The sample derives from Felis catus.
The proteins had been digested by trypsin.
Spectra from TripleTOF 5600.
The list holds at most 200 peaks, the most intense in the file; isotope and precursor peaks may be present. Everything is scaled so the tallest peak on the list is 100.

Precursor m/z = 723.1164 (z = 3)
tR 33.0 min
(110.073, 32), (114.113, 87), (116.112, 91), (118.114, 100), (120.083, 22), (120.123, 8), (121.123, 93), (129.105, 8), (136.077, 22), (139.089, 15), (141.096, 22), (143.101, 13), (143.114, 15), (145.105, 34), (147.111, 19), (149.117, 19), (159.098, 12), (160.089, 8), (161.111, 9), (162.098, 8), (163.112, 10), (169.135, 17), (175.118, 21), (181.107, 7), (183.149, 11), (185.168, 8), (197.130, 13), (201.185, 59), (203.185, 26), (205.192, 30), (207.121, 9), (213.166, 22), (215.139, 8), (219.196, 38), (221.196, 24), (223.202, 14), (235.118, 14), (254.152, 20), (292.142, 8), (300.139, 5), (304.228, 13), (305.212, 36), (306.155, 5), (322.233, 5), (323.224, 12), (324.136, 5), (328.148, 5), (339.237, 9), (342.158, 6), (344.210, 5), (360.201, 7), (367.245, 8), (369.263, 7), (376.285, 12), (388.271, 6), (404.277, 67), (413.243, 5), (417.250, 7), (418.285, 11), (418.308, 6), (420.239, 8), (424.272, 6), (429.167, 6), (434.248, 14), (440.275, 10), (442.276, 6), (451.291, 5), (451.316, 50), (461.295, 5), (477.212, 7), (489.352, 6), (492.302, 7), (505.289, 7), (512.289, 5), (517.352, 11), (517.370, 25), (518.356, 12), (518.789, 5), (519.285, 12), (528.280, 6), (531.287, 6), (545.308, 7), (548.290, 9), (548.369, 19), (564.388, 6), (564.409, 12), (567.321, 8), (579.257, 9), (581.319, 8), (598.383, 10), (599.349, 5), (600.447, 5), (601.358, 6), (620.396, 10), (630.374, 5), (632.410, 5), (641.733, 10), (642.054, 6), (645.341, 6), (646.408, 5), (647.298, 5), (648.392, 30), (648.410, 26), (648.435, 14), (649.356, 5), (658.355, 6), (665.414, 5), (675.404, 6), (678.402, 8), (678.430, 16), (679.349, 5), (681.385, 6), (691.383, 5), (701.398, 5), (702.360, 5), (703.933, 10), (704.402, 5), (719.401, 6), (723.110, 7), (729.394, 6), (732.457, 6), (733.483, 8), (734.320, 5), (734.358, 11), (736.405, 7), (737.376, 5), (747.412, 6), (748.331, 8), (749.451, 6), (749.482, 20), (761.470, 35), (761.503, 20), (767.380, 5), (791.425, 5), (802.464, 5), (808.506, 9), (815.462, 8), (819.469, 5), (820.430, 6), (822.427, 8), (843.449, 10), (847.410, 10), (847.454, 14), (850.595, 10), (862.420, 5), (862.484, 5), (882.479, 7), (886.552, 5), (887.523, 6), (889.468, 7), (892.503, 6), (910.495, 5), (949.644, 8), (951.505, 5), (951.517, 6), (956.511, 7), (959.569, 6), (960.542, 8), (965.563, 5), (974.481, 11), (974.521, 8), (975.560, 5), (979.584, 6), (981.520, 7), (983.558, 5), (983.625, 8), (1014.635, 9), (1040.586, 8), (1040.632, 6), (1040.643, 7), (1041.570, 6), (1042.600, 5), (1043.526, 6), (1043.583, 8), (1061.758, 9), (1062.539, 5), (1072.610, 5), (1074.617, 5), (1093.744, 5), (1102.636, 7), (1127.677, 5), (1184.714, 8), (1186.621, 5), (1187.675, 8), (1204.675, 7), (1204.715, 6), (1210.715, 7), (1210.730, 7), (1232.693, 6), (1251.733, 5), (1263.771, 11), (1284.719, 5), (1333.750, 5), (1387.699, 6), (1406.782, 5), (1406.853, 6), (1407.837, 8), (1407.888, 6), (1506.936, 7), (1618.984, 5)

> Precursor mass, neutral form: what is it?
The m/z less the proton mass (1.00728), all multiplied by 3, is 2166.327 Da.

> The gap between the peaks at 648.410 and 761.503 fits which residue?
The gap is 113.093, which matches leucine or isoleucine (L/I), residue mass 113.084.

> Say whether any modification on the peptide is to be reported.
Yes, the peptide has an iTRAQ 8-plex tag on the N-terminus and an iTRAQ 8-plex tag on K15.

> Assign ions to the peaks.
110.073 → immonium H
114.113 → tag reporter
116.112 → tag reporter
118.114 → tag reporter
120.123 → tag reporter
254.152 → internal-PVG
292.142 → internal-GPH
305.212 → tag ion
306.155 → internal-PHA
376.285 → a1
404.277 → b1
451.316 → y1
492.302 → y6(2+)
517.370 → b2
564.409 → y2
648.410 → b3
703.933 → y11(2+)
723.110 → precursor(3+)
732.457 → y4-NH3
749.482 → y4
761.503 → b4
802.464 → b13(2+)
886.552 → y5
1014.635 → b7
1040.632 → y7
1210.715 → y9
1263.771 → b10-H2O
1406.853 → y11

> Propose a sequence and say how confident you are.
* [iTRAQ8plex]-VIMIPVGIGPHANLK[iTRAQ8plex] | fairly confident

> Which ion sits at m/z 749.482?
The peak at m/z 749.482 is the ion y4, which here means the last 4 residues (ANLK), charge 1+.

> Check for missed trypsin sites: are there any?
Missed cleavages: none.